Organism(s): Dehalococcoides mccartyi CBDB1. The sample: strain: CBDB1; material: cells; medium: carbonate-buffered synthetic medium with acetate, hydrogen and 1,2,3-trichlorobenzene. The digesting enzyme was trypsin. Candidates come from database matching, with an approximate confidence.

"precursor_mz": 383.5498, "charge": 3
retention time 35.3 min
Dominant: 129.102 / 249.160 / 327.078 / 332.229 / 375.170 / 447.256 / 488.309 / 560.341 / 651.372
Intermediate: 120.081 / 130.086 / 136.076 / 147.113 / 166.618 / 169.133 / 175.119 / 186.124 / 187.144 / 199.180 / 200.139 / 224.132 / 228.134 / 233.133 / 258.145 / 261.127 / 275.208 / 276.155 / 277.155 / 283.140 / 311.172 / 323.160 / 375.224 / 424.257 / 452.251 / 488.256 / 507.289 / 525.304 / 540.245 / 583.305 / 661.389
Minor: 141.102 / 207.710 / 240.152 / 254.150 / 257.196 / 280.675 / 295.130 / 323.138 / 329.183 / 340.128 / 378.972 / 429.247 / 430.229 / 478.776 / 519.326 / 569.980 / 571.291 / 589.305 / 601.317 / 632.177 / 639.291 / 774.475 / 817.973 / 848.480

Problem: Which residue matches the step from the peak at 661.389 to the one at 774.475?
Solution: The difference is 113.086, which corresponds to leucine or isoleucine (L/I), residue mass 113.084.

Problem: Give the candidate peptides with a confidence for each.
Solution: M[+15.9949]INLTIDGKK
Match confidence: 99%

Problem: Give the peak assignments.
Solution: y1 = 147.113, y2 = 275.208, y3 = 332.229, y3^2+ = 166.618, y4 = 447.256, y4^2+ = 224.132, y5 = 560.341, y5^2+ = 280.675, y6 = 661.389, y7 = 774.475, b2 = 261.127, b3 = 375.170, b4 = 488.256, b5 = 589.305, y1-H2O = 129.102, y1-NH3 = 130.086, y2-H2O = 257.196, y4-H2O = 429.247, y4-NH3 = 430.229, b3-CH4SO = 311.172, b4-CH4SO = 424.257, b5-CH4SO = 525.304, b5-H2O = 571.291, a2 = 233.133, internal NLT = 329.183

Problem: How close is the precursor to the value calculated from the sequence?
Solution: Against the calculated m/z of 383.5496, the error is +0.4 ppm.

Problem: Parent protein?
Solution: (2Fe-2S)-binding protein (DEHALATV1_0570, A0AB33HPL5), residues 1 to 10 (shared; other genes: 3).

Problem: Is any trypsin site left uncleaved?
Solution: 1; cleavage was missed after K9.

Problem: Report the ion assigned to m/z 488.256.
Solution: m/z 488.256 represents b4, namely the first 4 residues (MINL), charge 1+.